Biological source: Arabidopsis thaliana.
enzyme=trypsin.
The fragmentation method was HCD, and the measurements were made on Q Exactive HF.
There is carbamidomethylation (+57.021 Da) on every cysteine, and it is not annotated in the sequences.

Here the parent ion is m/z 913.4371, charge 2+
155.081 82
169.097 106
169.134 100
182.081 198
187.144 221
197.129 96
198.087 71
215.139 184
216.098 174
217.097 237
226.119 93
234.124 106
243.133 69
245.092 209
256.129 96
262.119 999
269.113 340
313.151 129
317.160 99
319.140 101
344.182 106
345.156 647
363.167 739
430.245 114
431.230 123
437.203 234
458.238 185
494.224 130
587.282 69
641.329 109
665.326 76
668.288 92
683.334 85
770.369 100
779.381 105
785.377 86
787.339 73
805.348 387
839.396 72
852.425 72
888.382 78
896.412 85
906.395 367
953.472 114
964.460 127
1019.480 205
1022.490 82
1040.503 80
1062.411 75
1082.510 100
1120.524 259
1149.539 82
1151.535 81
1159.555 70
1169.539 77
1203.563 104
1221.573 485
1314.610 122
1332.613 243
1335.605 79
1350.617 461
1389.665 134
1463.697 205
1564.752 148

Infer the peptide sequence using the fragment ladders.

The precursor is at m/z 913.4371, its charge is 2+, and its neutral mass is 1824.860 Da.

We read the y series from the C-terminus, starting from water plus a proton (19.018):
y1 182.081: +163.063 = Y
y2 269.113: +87.032 = S
y4 437.203: +168.090 = possibly A + P (order not shown)
y5 494.224: +57.021 = G
y7 668.288: +174.064 = a mass that would fit S + S
y8 805.348: +137.060 = H
y9 906.395: +101.047 = T
y10 1019.480: +113.085 = L/I
y11 1120.524: +101.044 = T
y12 1221.573: +101.049 = T
y13 1350.617: +129.044 = E
y14 1463.697: +113.080 = L/I
y15 1564.752: +101.055 = T
What is left from the last y ion to MH+: 261.11 = possibly F + N (order not shown)

Starting from a proton (1.007), the b series reads from the N-terminus:
b2 262.119: +261.112 = possibly F + N (order not shown)
b3 363.167: +101.048 = T
b? 1389.665: +1026.498 = residues not identified by this step

The steps fix <261.112>TLETTLTH<174.064>G<168.090>SY, where a mass stands for residues that they leave open. L stands for leucine or isoleucine, which have the same mass.

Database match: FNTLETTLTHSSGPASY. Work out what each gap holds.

FN accounts for the 261.112 gap (calc. 261.111).
SS accounts for the 174.064 gap (calc. 174.064).
PA accounts for the 168.090 gap (calc. 168.090).
Its calculated mass is 1824.853 Da, and the precursor gives 1824.860.

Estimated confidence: 99%
Fragment annotation:
- 182.08: y1
- 269.11: y2
- 437.20: y4
- 494.22: y5
- 668.29: y7
- 805.35: y8
- 906.40: y9
- 1019.48: y10
- 1120.52: y11
- 1221.57: y12
- 1350.62: y13
- 1463.70: y14
- 1564.75: y15
- 262.12: b2
- 363.17: b3
- 1389.67: b13
- 779.38: b15^2+
- 787.34: y8-H2O
- 888.38: y9-H2O
- 1203.56: y12-H2O
- 1332.61: y13-H2O
- 245.09: b2-NH3
- 345.16: b3-H2O
- 458.24: b4-H2O
- 587.28: b5-H2O
- 770.37: b15-H2O^2+
- 234.12: a2
- 155.08: internal GP
- 169.10: internal PA
- 187.14: internal TL-CO
- 197.13: internal TL-H2O
- 198.09: internal NT-H2O
- 215.14: internal TL
- 216.10: internal NT
- 226.12: internal GPA
- 243.13: internal LE
- 256.13: internal PAS
- 313.15: internal SGPA
- 344.18: internal TLE